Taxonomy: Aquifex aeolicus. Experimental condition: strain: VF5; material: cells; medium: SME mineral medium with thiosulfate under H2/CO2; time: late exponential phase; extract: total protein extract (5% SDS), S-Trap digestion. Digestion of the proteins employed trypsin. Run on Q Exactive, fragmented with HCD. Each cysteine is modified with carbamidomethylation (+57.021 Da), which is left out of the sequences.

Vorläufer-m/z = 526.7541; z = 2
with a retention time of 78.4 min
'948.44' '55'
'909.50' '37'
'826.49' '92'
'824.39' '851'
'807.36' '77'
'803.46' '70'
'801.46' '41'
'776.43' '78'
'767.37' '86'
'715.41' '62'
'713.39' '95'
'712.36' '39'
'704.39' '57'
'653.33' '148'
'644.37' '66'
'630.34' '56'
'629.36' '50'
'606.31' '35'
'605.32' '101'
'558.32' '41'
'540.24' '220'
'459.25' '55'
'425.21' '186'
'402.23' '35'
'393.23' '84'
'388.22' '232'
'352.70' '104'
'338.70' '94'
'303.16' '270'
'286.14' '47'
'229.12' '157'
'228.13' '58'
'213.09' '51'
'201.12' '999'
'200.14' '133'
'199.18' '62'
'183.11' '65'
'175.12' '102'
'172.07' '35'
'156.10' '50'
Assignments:
- y1, 175.12
- y3, 425.21
- y4, 540.24
- y5, 653.33
- y6, 767.37
- y7, 824.39
- b2, 229.12
- b3, 286.14
- y7-17, 807.36
- a2, 201.12
- GN internal, 172.07
- NI-28 internal, 200.14
- NI internal, 228.13
Candidates, best first: {"DIGNIDSYR": "99%"}
PTMs: none
Monoisotopic mass: 1051.4934 Da
Error: +0.2 ppm
Matched intensity: 60%
Bonds covered: 6 of 8
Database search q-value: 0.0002
Residues whose order the peaks leave open: D1-I2, S7-Y8
Likely interfering peptide: RVHPDVVFAVAPGSK, 3+, precursor 526.96. Ions: y4 388.22, b3 393.23, y5 459.25, y6 558.32, b5 605.32, y7 629.36, b6 704.39, y8 776.43, b7 803.46